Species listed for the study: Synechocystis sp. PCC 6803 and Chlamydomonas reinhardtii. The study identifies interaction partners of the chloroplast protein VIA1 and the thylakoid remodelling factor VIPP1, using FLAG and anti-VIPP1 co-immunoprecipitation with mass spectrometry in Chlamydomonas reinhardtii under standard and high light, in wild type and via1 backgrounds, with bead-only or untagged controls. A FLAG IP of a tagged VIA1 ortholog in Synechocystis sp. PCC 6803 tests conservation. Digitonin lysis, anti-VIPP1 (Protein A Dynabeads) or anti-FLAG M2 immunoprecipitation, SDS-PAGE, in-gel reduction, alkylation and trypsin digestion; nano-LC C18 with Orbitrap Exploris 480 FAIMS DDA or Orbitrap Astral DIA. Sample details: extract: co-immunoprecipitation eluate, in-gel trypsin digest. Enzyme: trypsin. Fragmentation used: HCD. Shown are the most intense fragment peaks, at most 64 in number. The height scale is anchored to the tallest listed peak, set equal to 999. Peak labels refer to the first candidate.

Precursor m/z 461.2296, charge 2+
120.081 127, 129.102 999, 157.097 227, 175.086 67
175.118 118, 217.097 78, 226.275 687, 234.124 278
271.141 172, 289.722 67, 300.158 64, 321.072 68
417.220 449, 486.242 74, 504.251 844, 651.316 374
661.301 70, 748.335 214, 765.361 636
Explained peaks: 175.118 (y1) | 417.220 (y4) | 504.251 (y5) | 651.316 (y6) | 765.361 (y7) | 157.097 (b2) | 271.141 (b3) | 486.242 (y5-H2O) | 748.335 (y7-NH3) | 129.102 (a2) | 120.081 (Imm-F)
Top hit: GVNFSGGQR (99%)
Matched intensity: 75%
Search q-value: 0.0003